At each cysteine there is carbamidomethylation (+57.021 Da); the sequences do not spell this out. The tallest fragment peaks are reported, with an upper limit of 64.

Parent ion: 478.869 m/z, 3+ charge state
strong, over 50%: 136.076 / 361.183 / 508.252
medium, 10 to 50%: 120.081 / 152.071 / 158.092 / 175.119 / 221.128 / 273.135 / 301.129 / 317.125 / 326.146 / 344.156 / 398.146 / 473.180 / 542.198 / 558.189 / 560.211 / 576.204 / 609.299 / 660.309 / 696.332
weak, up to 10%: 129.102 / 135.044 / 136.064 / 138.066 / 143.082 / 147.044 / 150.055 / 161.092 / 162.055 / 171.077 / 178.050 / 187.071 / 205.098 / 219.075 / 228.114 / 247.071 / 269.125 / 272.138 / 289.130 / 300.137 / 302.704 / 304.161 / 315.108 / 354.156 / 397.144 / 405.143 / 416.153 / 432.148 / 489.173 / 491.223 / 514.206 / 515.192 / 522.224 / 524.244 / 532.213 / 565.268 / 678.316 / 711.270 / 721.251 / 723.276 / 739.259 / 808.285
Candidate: H(+15.99)YDGSYSTFGER
Estimated confidence: 0.30
Alternatives: something unlisted 0.70
Measured neutral mass: 1433.585 Da
Peak assignments: {"136.076": "Y immonium", "361.183": "y3", "508.252": "y4", "175.119": "y1", "120.081": "F immonium", "696.332": "y6", "609.299": "y5", "317.125": "b2", "158.092": "y1-NH3", "576.204": "b5", "558.189": "b5-H2O", "344.156": "y3-NH3", "289.130": "a2", "491.223": "y4-NH3", "304.161": "y2", "187.071": "internal GE", "721.251": "b6-H2O", "808.285": "b7-H2O", "205.098": "internal FG", "489.173": "b4", "432.148": "b3", "678.316": "y6-H2O"}

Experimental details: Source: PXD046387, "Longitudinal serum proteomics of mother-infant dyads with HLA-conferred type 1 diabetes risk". Sampled organism(s): Homo sapiens. Recorded for this sample: material: serum; clinical group: HLA-conferred type 1 diabetes risk. Digested with trypsin. Measured on Q Exactive HF (HCD).